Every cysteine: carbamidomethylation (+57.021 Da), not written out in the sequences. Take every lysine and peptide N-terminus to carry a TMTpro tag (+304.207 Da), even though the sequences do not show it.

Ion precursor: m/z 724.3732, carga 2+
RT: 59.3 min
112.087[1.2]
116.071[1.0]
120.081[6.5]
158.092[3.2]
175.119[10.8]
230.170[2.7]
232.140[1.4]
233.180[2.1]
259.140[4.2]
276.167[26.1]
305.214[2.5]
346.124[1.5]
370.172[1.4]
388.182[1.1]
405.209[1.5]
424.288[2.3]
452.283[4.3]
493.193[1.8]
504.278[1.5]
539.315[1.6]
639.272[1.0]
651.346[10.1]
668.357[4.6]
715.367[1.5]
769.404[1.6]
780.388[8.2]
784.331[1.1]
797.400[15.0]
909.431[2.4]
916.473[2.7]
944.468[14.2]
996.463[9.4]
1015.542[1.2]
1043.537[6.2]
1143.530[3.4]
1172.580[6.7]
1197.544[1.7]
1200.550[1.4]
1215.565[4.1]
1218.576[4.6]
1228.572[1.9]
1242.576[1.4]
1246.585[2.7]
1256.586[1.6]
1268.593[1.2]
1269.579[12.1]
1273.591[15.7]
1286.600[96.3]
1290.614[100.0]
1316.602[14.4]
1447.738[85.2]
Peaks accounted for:
175.119 y1
276.167 y2
405.209 y3
504.278 y4
651.346 y5
780.388 y6
909.431 y7
996.463 y8
452.283 b1
539.315 b2
668.357 b3
797.400 b4
944.468 b5
1043.537 b6
1172.580 b7
158.092 y1-NH3
259.140 y2-NH3
388.182 y3-NH3
424.288 a1
769.404 a4
916.473 a5
1015.542 a6
715.367 precursor-H2O^2
1447.738 precursor
346.124 int(SEE)
493.193 int(SEEF)
112.087 immonium R-NH3
120.081 immonium F
305.214 tag ion
Candidate: FSEEFVETR 99%
Calculated mass: 1446.7315 Da; Precursor error: +0.2 ppm; Bonds covered: 8 of 8; From protein: Sorting nexin-30 (Snx30, A0A0G2JUF2); Location: 168-176; Protein's organism: Rattus norvegicus; Precursor neutral mass: 1446.732 Da

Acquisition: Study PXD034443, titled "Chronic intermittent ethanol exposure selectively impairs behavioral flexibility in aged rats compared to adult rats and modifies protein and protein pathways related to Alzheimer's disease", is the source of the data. Source organism: Rattus norvegicus. The sample: material: hippocampus; time: aged (70 weeks old at start); tmt mix: ethanol gavage and water gavage rats; fraction: 16. Digestion protease: trypsin. The spectra were recorded on Q Exactive HF.